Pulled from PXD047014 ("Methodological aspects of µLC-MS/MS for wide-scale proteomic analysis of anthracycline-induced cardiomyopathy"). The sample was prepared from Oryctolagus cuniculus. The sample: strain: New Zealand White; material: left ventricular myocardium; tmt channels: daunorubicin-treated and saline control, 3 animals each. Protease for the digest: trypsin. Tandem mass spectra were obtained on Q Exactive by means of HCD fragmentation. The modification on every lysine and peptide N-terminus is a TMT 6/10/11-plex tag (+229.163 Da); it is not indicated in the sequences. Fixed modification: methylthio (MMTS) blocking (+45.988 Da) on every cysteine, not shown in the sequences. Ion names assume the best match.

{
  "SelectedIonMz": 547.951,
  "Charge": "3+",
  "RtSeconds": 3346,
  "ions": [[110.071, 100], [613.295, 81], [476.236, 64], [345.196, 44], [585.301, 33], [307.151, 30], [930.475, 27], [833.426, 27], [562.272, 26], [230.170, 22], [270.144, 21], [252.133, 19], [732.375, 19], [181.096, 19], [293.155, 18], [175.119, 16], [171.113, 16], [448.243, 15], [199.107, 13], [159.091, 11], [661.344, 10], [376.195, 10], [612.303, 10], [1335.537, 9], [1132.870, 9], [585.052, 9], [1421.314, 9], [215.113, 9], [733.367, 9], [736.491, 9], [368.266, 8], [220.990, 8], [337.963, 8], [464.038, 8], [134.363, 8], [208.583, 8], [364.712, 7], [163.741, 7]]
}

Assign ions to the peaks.
175.119 [y1]; 376.195 [y4]; 562.272 [y5]; 661.344 [y6]; 732.375 [y7]; 833.426 [y8]; 930.475 [y9]; 345.196 [b1]; 476.236 [b2]; 613.295 [b3]; 307.151 [b3^2]; 215.113 [y2-NH3]; 448.243 [a2]; 585.301 [a3]; 171.113 [internal AV]; 181.096 [internal PT-H2O]; 199.107 [internal PT]; 252.133 [internal PTA-H2O]; 270.144 [internal PTA]; 110.071 [immonium H]; 159.091 [immonium W]; 230.170 [tag ion]

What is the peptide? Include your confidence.
DMHVPTAVWSGGR (very high)

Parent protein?
Lipase (LIPA, G1SFN1), residues 342 to 354.